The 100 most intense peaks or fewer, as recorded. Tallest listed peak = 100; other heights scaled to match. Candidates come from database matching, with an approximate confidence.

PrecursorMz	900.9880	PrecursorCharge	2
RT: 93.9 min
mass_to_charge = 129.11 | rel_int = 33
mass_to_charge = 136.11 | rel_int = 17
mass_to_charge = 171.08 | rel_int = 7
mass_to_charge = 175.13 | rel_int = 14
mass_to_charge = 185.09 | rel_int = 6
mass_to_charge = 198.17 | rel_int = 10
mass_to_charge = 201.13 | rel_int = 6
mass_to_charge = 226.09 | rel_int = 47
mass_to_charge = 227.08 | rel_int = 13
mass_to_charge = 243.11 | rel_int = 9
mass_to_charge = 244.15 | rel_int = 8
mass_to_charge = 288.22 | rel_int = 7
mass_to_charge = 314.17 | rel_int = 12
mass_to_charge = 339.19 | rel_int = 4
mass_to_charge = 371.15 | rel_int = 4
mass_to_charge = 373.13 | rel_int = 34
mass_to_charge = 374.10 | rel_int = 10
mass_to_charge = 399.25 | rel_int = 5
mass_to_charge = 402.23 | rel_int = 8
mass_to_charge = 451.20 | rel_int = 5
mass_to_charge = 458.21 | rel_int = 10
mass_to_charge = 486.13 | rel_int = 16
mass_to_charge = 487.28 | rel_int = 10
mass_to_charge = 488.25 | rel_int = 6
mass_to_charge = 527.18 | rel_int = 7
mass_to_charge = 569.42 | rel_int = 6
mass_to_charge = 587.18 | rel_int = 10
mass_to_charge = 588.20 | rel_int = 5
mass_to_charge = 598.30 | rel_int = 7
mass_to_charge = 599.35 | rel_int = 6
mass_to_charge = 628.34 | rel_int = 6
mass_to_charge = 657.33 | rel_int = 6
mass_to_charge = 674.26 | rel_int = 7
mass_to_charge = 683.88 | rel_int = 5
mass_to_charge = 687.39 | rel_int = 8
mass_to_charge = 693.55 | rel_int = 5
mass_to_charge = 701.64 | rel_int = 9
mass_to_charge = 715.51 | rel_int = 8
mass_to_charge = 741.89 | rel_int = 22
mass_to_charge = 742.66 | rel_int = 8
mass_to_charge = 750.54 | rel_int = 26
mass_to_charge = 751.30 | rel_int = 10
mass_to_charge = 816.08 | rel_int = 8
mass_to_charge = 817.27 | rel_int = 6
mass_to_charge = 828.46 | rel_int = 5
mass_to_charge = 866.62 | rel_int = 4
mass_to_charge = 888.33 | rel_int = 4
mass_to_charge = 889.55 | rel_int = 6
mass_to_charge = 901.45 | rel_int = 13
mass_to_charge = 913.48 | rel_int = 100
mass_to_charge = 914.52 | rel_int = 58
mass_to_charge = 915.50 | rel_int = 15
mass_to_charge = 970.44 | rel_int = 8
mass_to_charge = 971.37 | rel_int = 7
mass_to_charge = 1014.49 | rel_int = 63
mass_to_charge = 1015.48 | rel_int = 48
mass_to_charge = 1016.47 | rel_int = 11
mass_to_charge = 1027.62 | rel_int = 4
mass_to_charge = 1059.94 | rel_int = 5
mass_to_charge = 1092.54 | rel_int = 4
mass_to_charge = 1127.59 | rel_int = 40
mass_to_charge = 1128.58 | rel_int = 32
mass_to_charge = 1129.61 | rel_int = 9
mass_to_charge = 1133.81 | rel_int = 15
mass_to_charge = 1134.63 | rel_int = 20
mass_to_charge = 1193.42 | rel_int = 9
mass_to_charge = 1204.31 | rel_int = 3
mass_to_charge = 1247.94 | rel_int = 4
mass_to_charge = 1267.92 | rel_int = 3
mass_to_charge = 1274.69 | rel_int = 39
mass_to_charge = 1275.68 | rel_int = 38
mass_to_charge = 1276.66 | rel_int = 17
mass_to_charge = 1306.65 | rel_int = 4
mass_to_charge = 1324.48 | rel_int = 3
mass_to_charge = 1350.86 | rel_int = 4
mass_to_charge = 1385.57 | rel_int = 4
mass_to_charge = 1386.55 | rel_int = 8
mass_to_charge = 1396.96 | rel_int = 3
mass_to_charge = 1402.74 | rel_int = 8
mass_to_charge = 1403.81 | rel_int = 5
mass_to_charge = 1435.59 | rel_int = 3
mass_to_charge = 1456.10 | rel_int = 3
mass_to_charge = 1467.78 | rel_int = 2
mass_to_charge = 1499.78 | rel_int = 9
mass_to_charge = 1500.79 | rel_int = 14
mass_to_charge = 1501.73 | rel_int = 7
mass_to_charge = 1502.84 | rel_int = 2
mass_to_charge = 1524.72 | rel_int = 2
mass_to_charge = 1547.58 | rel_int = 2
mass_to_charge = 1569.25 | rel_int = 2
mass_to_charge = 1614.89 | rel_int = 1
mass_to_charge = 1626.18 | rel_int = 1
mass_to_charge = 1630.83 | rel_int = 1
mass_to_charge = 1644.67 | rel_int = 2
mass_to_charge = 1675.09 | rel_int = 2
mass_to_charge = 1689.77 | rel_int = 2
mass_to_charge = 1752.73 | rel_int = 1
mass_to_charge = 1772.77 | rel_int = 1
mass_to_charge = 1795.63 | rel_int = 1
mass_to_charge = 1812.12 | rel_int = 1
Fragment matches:
y1 +R: 175.13
y2 +L: 288.22
y4 +SL: 488.25
y6 +AQ: 687.39
y8 +PE: 913.48
y9 +T: 1014.49
y10 +L: 1127.59
y11 +F: 1274.69
y12 +Q: 1402.74
y13 +P: 1499.78
y13++: 750.54
y14 +M: 1630.83
y14++: 816.08
b2 +LG: 171.08
b4 +MP: 399.25
b5 +Q: 527.18
b6 +F: 674.26
b8 +LT: 888.33
y5-H2O: 598.30
b6-NH3: 657.33
a4: 371.15
y8 13C: 914.52
y9 13C: 1015.48
y10 13C: 1128.58
y11 13C: 1275.68
y12 13C: 1403.81
Rank 1: LGMPQFLTPEAQSLLR - 99%
Formula: C81H133N21O23S | Monoisotopic mass: 1799.9604 Da | Cleavages seen: 11 of 15 | Order not shown by the fragments: L1-G2, P9-E10, A11-Q12, S13-L14

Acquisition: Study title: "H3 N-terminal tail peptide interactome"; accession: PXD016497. The sample was obtained from Xenopus laevis. The sample: material: egg extract; extract: biotinylated H3.3 N-terminal tail peptide pull-down, streptavidin beads. Proteolytic enzyme: trypsin. The instrument was Orbitrap Fusion, and the fragmentation method was HCD. MS2 resolution: low (0.5 m/z tolerance).